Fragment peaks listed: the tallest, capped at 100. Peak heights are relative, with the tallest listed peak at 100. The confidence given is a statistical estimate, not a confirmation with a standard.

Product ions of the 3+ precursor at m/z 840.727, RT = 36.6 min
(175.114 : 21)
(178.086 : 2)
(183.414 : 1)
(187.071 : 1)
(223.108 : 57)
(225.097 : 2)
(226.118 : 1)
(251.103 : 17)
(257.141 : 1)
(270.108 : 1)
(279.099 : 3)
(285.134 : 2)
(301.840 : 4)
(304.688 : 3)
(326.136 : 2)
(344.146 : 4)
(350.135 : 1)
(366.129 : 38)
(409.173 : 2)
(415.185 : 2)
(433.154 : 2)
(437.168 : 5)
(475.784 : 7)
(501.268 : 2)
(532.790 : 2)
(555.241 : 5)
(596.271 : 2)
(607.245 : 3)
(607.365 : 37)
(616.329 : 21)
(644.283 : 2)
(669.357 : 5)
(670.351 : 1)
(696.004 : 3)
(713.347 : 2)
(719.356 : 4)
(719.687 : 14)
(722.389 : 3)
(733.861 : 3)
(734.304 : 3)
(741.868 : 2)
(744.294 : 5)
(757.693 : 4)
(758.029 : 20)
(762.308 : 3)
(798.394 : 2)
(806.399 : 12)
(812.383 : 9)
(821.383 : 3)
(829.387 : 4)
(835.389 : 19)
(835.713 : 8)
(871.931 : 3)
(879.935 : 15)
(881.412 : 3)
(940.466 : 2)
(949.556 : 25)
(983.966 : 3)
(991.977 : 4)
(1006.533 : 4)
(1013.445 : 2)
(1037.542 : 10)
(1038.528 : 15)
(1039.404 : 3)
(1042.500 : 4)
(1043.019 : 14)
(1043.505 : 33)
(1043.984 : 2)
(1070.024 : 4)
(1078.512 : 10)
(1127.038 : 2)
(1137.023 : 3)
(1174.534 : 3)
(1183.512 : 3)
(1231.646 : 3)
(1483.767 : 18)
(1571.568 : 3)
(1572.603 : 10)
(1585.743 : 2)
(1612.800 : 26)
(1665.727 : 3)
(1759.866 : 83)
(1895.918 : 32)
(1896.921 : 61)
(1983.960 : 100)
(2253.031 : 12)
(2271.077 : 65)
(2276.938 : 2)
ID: SYDATSHFETSTEDVKDIYRR, very strong
Modifications: none; Formula: C108H162N30O40; Bond coverage: 12 of 20; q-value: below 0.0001; Protein match: Rab GDP dissociation inhibitor (SMACR_01701, A0A8S9A132); Protein positions: 425-445; Species: Sordaria macrospora; Residues whose order the peaks leave open: S1-Y2, T10-E13, V15-K16, I18-R21
Annotated peaks:
  607.37 y4
  722.39 y5
  949.56 y7
  532.79 y8^2
  741.87 y12^2
  806.40 y13^2
  879.94 y14^2
  1895.92 y15
  991.98 y16^2
  1042.50 y17^2
  251.10 b2
  366.13 b3
  437.17 b4
  762.31 b7
  2253.03 y19-17
  1127.04 y19-17^2
  744.29 b7-18
  223.11 a2
  409.17 a4
  734.30 a7
  344.15 internal EDV
  350.14 internal YDA
  433.15 internal STED
  1896.92 y15 13C

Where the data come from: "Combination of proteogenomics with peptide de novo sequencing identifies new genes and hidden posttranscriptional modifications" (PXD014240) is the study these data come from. The sample under study is from Sordaria macrospora. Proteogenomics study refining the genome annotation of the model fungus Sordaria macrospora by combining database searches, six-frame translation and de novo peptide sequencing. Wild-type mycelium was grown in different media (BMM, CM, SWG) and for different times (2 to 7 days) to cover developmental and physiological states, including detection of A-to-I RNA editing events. The sample: strain: R19027 (wild type); genotype: wild type; genome: PRJNA391581; material: mycelium; time: 7 days; medium: BMM liquid medium; method: trypsin digestion, pH 8. enzyme=trypsin.